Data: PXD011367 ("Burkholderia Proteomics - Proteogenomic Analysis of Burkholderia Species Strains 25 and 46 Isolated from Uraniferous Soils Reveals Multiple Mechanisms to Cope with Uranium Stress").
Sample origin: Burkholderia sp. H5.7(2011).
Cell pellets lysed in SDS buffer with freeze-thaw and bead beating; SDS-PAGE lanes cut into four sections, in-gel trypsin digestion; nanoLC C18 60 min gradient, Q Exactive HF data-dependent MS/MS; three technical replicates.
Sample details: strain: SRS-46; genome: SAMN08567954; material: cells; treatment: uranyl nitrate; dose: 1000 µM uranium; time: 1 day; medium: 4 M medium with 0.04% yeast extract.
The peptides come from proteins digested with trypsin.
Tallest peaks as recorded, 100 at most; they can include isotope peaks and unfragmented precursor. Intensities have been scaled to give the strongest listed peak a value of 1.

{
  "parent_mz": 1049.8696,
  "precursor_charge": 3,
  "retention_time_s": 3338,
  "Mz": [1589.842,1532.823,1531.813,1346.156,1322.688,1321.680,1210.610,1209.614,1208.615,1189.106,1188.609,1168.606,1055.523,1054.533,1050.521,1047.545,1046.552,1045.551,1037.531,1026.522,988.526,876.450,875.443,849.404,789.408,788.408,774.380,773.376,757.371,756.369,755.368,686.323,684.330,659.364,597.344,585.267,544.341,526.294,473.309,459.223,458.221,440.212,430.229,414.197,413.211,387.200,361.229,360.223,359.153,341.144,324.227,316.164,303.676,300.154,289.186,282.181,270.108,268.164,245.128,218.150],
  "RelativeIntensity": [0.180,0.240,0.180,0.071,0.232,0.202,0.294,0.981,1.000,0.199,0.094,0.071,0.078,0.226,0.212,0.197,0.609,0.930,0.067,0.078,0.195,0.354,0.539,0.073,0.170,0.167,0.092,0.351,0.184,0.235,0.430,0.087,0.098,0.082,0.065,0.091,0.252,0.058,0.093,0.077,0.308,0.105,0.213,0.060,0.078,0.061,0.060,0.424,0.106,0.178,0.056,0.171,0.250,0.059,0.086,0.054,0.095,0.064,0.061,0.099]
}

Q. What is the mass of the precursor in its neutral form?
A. From (m/z − 1.00728) × 3 we get 3146.587 Da.

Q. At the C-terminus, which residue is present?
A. K, that is, lysine.

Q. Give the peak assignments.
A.
y2	218.150
y3	289.186
y4	360.223
y5	473.309
y6	544.341
y7	659.364
y8	788.408
y9	875.443
y10	988.526
y11	1045.551
y12	1208.615
y13	1321.680
y15	1531.813
b3	300.154
b5	458.221
b8	773.376
b11	1054.533
b5-H2O	440.212
b7-H2O	684.330
b8-H2O	755.368
a5	430.229
internal PF	245.128
internal GPL	268.164
internal APL	282.181
internal PFA	316.164
internal PLI	324.227
y4 13C	361.229
b5 13C	459.223
b8-H2O 13C	756.369
b8-H2O 13C2	757.371
b8 13C	774.380
y8 13C	789.408
y9 13C	876.450
y11 13C	1046.552
y12 13C	1209.614
y12 13C2	1210.610
y13 13C	1322.688
y15 13C	1532.823

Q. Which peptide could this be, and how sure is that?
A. AVEGTPFAPLAEQM[Oxidation]TGPLIYGISEDAIAAAK (confidence 99%)